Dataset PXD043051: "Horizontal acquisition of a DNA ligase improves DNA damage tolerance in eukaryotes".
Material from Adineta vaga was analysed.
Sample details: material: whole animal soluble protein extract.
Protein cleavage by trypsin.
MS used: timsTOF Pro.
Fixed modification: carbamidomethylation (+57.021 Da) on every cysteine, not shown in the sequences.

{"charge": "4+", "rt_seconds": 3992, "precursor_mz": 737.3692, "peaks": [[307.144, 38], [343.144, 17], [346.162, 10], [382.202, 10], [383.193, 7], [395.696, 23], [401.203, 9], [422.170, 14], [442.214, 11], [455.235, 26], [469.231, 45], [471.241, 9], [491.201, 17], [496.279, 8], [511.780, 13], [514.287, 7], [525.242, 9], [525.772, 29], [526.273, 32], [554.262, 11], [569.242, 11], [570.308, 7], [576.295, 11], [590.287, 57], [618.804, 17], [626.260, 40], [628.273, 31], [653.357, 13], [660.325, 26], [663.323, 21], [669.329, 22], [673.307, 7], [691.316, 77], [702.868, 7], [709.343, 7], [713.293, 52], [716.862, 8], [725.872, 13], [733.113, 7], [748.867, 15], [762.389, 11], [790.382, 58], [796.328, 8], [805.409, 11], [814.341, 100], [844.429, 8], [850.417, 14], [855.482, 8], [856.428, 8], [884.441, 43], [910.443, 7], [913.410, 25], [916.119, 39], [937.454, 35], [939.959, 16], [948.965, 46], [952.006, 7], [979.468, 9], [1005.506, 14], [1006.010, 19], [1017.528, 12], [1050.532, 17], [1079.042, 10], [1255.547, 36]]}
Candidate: SLSEHHVFLEGTLLKPNMVTSGFDCK
Reliability: 99%
PTMs: only the fixed ones | Error: +2.1 ppm
Peaks accounted for: {"814.341": "y7", "691.316": "b6", "790.382": "b7", "713.293": "y6", "948.965": "y17++", "469.231": "b8++", "884.441": "y16++", "626.260": "y5", "916.119": "y24+++", "307.144": "y2", "1255.547": "y11", "937.454": "b8", "526.273": "b9++ 13C", "628.273": "y11++", "525.772": "b9++", "660.325": "b12-H2O++", "913.410": "y8", "395.696": "b7++", "669.329": "b12++", "663.323": "a6", "1006.010": "y18++ 13C", "343.144": "internal PNM", "491.201": "internal SEHH", "1050.532": "b9", "618.804": "b11++", "939.959": "y17-H2O++", "748.867": "y13++", "422.170": "y3", "1005.506": "y18++", "725.872": "b13++", "1017.528": "b18++", "762.389": "a7", "442.214": "internal PNMV", "805.409": "y14++", "569.242": "y4", "554.262": "b5", "346.162": "b6++", "1079.042": "y19++", "471.241": "internal KPNM", "401.203": "internal LEGT", "796.328": "y7-H2O", "716.862": "b13-H2O++", "733.113": "prec-NH3++++", "673.307": "b6-H2O", "952.006": "b17++"}